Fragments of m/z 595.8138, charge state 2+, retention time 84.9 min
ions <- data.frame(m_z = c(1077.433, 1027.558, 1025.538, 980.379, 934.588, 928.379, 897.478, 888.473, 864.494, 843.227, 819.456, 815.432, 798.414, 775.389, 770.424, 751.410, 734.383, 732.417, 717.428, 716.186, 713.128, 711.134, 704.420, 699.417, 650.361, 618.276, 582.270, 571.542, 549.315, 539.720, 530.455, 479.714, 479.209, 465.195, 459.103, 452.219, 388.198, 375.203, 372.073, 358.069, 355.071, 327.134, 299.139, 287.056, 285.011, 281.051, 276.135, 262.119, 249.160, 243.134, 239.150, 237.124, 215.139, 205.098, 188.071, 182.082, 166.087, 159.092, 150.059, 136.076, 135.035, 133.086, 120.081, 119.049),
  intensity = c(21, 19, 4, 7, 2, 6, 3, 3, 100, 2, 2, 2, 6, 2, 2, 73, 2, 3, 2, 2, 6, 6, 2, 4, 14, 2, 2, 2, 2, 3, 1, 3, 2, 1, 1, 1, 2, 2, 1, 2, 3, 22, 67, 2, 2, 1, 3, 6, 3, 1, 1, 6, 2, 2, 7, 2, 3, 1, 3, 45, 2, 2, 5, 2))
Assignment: YYITTRVQF, probability 99%
Elemental formula: C57H83N13O15
Calculated mass: 1189.6132 Da
Matched intensity: 72%
Backbone bonds with an ion: 8 of 8
Protein: Tyrosine-protein kinase Fgr (FGR, P09769)
Location: 208-216
Observed mass: 1189.613 Da
Order taken from the database: none
Fragment ions: 120.081 is imm F, 136.076 is imm Y, 166.087 is y1, 215.139 is internal IT, 276.135 is y2-H2O, 299.139 is a2, 327.134 is b2, 375.203 is y3-H2O, 549.315 is y4, 650.361 is y5, 734.383 is y6-NH3, 751.410 is y6, 770.424 is a6, 798.414 is b6, 864.494 is y7, 897.478 is b7, 1025.538 is b8, 1027.558 is y8

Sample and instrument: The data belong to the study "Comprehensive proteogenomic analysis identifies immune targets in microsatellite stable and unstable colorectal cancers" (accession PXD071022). The origin of the sample is Homo sapiens. Sample conditions: material: primary tumor tissue (colon); clinical group: mucinous adenocarcinoma; extract: HLA class I peptides (W6/32 immunoprecipitation). No protease was used to prepare these peptides. The mass spectrometer was Orbitrap Ascend.